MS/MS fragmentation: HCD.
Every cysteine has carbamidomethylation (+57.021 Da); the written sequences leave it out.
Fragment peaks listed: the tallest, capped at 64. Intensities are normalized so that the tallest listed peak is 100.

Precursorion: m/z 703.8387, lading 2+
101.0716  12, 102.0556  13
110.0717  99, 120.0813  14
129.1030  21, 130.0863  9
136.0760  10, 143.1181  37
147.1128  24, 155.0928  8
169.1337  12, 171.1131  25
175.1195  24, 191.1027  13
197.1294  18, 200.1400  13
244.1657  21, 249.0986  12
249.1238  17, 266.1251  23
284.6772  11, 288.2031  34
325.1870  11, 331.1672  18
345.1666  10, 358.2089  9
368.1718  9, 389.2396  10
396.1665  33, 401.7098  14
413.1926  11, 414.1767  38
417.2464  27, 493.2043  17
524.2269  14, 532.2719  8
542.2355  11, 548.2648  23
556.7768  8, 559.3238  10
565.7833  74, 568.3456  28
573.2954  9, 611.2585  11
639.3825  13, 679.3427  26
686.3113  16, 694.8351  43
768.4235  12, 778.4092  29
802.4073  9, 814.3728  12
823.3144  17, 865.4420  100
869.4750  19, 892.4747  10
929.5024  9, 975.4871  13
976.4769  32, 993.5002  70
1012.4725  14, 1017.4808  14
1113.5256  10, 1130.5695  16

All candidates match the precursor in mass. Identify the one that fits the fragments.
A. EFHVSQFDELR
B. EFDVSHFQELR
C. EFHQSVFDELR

It's C: EFHQSVFDELR.

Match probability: 99%
Fragment assignments: 101.0716 -> imm Q, 102.0556 -> a1, 110.0717 -> imm H, 120.0813 -> imm F, 175.1195 -> y1, 249.1238 -> a2, 266.1251 -> int(HQ), 288.2031 -> y2, 331.1672 -> y5-H2O++, 396.1665 -> b3-H2O, 413.1926 -> int(FHQ), 414.1767 -> b3, 417.2464 -> y3, 524.2269 -> b4-H2O, 532.2719 -> y4, 542.2355 -> b4, 556.7768 -> y9-H2O++, 565.7833 -> y9++, 611.2585 -> b5-H2O, 679.3427 -> y5, 694.8351 -> p-H2O++, 778.4092 -> y6, 865.4420 -> y7, 975.4871 -> y8-H2O, 976.4769 -> y8-NH3, 993.5002 -> y8, 1113.5256 -> y9-NH3, 1130.5695 -> y9